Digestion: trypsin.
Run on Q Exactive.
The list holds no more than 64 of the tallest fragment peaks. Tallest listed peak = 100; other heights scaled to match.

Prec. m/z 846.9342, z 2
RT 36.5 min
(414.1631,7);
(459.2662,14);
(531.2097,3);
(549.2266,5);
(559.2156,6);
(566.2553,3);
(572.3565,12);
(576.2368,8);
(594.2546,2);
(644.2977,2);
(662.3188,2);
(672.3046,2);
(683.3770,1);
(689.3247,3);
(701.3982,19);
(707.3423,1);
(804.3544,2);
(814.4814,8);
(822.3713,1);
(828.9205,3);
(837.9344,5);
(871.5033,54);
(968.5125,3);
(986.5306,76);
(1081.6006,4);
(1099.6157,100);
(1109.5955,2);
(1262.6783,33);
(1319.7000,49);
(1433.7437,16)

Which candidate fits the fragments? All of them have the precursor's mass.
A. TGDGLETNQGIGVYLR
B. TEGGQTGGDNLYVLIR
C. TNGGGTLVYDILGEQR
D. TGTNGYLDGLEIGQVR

Answer: D
Matched b and y fragment ions: 0 for A, 0 for B, 0 for C and 13 for D.

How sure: very high
Peaks accounted for: 414.16 (b(5)-NH3) | 459.27 (y(4)) | 566.26 (a(6)) | 572.36 (y(5)) | 594.25 (b(6)) | 689.32 (b(7)-H2O) | 701.40 (y(6)) | 707.34 (b(7)) | 804.35 (b(8)-H2O) | 814.48 (y(7)) | 822.37 (b(8)) | 837.93 (precursor-H2O^2+) | 871.50 (y(8)) | 968.51 (y(9)-H2O) | 986.53 (y(9)) | 1081.60 (y(10)-H2O) | 1099.62 (y(10)) | 1262.68 (y(11)) | 1319.70 (y(12)) | 1433.74 (y(13))